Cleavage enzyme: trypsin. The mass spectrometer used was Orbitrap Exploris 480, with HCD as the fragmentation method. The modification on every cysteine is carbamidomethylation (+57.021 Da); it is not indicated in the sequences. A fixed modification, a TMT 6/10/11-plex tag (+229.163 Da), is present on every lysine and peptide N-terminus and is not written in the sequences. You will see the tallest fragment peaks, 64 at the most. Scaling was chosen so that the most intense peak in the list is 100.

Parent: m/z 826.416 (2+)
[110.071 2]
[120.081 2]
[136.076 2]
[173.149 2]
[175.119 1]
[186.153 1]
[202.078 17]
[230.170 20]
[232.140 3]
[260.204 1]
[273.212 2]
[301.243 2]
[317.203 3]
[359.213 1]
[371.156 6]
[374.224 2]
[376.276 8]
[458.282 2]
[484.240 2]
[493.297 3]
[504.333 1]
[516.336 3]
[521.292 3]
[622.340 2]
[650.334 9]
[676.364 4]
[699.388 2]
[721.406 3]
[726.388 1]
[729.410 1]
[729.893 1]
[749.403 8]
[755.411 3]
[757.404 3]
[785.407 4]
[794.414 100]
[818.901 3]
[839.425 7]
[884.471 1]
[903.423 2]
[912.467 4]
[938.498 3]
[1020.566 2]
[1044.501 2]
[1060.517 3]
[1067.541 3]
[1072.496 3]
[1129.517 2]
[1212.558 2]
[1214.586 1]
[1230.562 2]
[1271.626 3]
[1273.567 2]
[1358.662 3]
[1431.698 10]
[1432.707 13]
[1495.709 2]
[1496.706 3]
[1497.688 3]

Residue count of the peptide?
Residues: 10.

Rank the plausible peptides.
SGFEVYCGM[Oxidation]K
How sure: 99%

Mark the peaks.
120.081 = imm(F), 136.076 = imm(Y), 230.170 = whole tag, 317.203 = b1+, 374.224 = b2+, 376.276 = y1+, 493.297 = a3+, 516.336 = y3-CH4SO+, 521.292 = b3+, 622.340 = a4+, 650.334 = b4+, 676.364 = y4-CH4SO+, 721.406 = a5+, 749.403 = b5+, 794.414 = parent-CH4SO++, 839.425 = y5-CH4SO+, 884.471 = a6+, 903.423 = y5+, 912.467 = b6+, 938.498 = y6-CH4SO+, 1044.501 = a7+, 1067.541 = y7-CH4SO+, 1072.496 = b7+, 1129.517 = b8+, 1212.558 = b9-CH4SO+, 1271.626 = y9-CH4SO+

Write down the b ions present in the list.
b1, b2, b3, b4, b5, b6, b7 and b8.